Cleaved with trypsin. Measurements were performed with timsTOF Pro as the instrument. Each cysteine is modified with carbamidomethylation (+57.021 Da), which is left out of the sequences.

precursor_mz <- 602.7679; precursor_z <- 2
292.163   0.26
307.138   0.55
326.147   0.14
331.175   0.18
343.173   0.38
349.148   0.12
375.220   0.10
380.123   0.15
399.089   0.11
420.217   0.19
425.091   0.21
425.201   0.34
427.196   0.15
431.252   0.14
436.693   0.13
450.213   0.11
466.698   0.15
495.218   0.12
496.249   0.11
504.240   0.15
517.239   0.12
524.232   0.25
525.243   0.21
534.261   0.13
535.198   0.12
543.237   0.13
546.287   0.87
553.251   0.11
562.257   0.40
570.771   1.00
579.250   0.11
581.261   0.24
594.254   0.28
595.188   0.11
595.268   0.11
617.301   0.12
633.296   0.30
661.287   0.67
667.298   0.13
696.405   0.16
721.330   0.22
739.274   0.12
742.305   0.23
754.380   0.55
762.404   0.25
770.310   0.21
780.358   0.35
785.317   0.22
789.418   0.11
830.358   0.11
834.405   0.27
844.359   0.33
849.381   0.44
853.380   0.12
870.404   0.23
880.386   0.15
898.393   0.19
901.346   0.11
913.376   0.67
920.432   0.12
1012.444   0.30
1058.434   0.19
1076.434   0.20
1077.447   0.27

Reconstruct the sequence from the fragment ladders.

The 2+ precursor at m/z 602.7679 corresponds to a neutral mass of 1203.521 Da.

Take water plus a proton (19.018) as the start and read the y series from the C-terminus:
y2 307.138: +288.120 = tentatively C(+57.02) + K, order unknown
y3 420.217: +113.079 = L/I
y4 534.261: +114.044 = N
y6 844.359: +310.098 = tentatively M(+15.99) + Y, order unknown
y7 913.376: +69.017 = S(-18.01)
y8 1076.434: +163.058 = Y
Step from the final y ion to the whole peptide (MH+): 128.09 = K

The b series goes from the N-terminus, and its starting value is a proton (1.007):
b2 292.163: +291.156 = tentatively K + Y, order unknown
b4 524.232: +232.069 = tentatively M + T, order unknown
b6 785.317: +261.085 = tentatively C(+57.02) + T, or M(+15.99) + N, order unknown
b7 898.393: +113.076 = L/I
b8 1058.434: +160.041 = C(+57.02)
From: last b ion; to: whole peptide (MH+ - H2O); difference: 128.08 = K

From b 524.232, y 844.359 and the neutral mass: 163.06 = Y
From b 524.232, y 534.261 and the neutral mass: 147.04 = M(+15.99)

KYS(-h2o)YM(ox)NICK matches; calculated mass 1203.542 Da. These steps cannot tell L from I.

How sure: 0.90
Matched peaks: {"292.163": "b2", "307.138": "y2", "343.173": "b3-18", "380.123": "internal-S(-h2o)YM(ox)", "420.217": "y3", "496.249": "a4", "517.239": "y4-17", "524.232": "b4", "534.261": "y4", "570.771": "parent-64^2", "594.254": "parent-17^2", "617.301": "y5-64", "780.358": "y6-64", "785.317": "b6", "834.405": "b7-64", "844.359": "y6", "849.381": "y7-64", "870.404": "a7", "880.386": "b7-18", "898.393": "b7", "913.376": "y7", "1012.444": "y8-64", "1058.434": "b8", "1076.434": "y8"}